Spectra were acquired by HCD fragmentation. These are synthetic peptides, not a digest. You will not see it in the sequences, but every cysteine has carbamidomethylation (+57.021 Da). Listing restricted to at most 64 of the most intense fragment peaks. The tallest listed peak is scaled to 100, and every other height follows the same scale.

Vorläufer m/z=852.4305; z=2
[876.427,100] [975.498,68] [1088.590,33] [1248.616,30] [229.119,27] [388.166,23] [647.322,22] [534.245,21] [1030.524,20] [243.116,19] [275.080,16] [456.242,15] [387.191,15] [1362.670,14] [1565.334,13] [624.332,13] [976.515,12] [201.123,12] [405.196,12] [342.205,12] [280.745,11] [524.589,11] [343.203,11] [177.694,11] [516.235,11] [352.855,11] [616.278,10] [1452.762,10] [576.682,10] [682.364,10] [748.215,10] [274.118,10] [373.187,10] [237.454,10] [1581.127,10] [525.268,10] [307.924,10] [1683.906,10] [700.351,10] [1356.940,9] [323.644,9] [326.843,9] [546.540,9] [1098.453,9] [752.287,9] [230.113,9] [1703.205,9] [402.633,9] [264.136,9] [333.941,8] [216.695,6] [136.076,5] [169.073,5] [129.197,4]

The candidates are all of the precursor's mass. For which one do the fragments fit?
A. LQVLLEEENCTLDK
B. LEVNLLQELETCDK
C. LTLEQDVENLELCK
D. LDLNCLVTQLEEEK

Option D.

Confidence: 0.99
Peak labels: {"201.12": "a2", "229.12": "b2", "230.11": "int TQ", "275.08": "int NC", "342.21": "b3", "387.19": "y3-H2O", "388.17": "y3-NH3", "405.20": "y3", "456.24": "b4", "516.24": "y4-H2O", "534.25": "y4", "616.28": "b5", "647.32": "y5", "876.43": "y7", "975.50": "y8", "1088.59": "y9", "1248.62": "y10", "1362.67": "y11"}